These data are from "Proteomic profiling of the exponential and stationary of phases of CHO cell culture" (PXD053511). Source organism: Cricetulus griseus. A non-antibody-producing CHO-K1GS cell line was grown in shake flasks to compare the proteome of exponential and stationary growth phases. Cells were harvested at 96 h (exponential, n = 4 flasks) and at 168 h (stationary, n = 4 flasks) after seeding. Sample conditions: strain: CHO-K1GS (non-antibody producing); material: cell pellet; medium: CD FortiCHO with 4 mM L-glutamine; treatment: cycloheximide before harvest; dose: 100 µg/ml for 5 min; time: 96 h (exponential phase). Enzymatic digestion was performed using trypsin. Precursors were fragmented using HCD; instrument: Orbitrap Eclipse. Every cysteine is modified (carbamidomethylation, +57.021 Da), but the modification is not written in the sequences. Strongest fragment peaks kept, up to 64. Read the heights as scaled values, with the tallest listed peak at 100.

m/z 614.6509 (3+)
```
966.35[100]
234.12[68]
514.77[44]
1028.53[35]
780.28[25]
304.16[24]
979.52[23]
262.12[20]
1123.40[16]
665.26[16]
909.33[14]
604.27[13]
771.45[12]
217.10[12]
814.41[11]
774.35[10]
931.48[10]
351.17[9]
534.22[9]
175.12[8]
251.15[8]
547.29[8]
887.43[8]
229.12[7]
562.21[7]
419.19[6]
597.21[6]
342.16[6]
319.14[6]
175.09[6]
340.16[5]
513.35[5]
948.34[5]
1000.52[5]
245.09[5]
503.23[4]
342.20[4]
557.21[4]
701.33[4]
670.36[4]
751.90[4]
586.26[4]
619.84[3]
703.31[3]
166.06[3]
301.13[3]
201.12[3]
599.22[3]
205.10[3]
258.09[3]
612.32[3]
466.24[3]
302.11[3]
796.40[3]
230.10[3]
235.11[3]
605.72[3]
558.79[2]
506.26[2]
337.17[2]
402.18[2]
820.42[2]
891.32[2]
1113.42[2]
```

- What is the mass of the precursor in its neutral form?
  Using (m/z − 1.00728) × 3, the mass is 1840.931 Da.

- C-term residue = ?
  Arginine (R).

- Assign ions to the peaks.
  y1 +R 175.12; y4 +PLK 513.35; y7 +GSN 771.45; y8 +C 931.48; y8(2+) 466.24; y9 +P 1028.53; y9(2+) 514.77; y11(2+) +PI 619.84; y12(2+) +T 670.36; y13(2+) +Y 751.90; y14(2+) +H 820.42; y14(3+) 547.29; b3 +TTH 340.16; b4 +Y 503.23; b5 +T 604.27; b6 +P 701.33; b6(2+) 351.17; b7 +I 814.41; y9-NH3(2+) 506.26; b5-H2O 586.26; b6-H2O(2+) 342.16; b7-H2O 796.40; int THY 402.18

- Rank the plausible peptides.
  1) TTHYTPIPCGSNPLKR [firm, 99%]
Another precursor seems to contribute: NFGEDMDDER (2+), giving b2 262.12; y2 304.16; b3 319.14; y3 419.19; y4 534.22; y5 665.26; y6 780.28; y7 909.33; y8 966.35; y9 1113.42